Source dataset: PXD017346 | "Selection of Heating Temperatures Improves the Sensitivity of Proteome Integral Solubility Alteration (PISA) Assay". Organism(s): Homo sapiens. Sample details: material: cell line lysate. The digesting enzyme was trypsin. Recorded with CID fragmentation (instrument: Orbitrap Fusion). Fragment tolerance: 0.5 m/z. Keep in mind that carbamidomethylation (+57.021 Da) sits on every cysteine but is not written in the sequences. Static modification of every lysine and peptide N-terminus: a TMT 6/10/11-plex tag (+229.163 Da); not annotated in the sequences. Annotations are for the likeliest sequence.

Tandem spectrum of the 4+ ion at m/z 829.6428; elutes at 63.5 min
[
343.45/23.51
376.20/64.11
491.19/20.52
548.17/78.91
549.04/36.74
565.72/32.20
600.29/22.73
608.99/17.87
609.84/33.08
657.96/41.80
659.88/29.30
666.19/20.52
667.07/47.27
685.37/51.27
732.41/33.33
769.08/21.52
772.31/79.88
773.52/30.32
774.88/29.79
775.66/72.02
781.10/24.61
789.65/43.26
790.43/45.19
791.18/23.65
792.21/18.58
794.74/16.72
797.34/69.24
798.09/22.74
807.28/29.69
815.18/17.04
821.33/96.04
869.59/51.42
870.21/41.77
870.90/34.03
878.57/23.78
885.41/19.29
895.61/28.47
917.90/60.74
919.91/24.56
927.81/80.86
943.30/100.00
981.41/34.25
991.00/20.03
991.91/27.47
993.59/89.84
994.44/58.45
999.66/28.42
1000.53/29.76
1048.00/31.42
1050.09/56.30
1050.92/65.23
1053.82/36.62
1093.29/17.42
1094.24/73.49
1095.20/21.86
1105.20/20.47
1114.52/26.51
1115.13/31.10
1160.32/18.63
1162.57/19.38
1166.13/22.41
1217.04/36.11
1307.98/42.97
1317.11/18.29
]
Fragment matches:
mz,ion
376.20,y1+ +K
491.19,y2+ +D
548.17,y3+ +G
685.37,y4+ +H
772.31,y5+ +S
885.41,y6+ +L
659.88,y9++ +CCI
870.21,y12++ +CFI
927.81,y13++ +D
1050.09,y15++ +NM
1093.29,y16++ +S
991.91,y22+++
878.57,b5+
565.72,b7++ +DH
666.19,b9++ +SN
869.59,b12++ +MDC
943.30,b13++ +F
999.66,b14++ +I
343.45,y4++ or b1+
789.65,b11++ or y11++
549.04,y3+ 13C
Best match: IYQLMDHSNMDCFICCILSHGDK [very high]
Mods: only the fixed ones
Elemental formula: C136[13C]8H225N35[15N]2O42S5
Calculated monoisotopic mass: 3314.5420 Da
Precursor error: +0.0 ppm
Bonds covered: 16 of 22
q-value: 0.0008
Protein match: Caspase-8 (CASP8, Q14790)
Species: Homo sapiens
Neutral mass: 3314.542 Da
Residues whose order the peaks leave open: Y2-M5, D6-H7, C15-I17